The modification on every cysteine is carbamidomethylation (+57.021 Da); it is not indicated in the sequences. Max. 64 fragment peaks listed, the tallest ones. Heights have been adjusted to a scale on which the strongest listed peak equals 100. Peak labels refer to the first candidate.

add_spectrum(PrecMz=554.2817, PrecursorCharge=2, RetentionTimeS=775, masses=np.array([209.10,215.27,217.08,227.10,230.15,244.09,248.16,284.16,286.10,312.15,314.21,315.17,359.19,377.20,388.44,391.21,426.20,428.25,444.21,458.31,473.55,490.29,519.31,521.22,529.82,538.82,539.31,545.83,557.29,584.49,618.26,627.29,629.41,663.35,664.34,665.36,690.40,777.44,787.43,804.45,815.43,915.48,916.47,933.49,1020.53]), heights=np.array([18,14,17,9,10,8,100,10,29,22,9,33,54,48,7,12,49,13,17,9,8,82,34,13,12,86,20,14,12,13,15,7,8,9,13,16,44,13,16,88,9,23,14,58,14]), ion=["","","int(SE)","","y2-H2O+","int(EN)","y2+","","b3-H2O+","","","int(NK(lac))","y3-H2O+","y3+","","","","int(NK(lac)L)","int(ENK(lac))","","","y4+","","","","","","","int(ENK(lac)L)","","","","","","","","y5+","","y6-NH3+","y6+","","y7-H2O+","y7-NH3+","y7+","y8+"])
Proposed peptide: SSENK(lac)LETK [75%]

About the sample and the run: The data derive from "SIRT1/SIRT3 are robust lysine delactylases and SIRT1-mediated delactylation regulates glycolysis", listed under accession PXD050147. Biological source: Homo sapiens. The study asks whether the sirtuins SIRT1 and SIRT3 remove lysine lactylation (Kla) and which proteins they target. Proteins from wild-type, SIRT1 knockout and SIRT3 knockout HepG2 cells were digested, and lactylated or acetylated peptides were enriched with pan-specific antibodies and quantified. Sample details: strain: HepG2; material: cells; health: hepatoblastoma; genotype: SIRT1 knockout; extract: lysine lactylation peptide enrichment (pan anti-Kla). enzyme=trypsin. Precursors were fragmented using HCD; instrument: Q Exactive HF.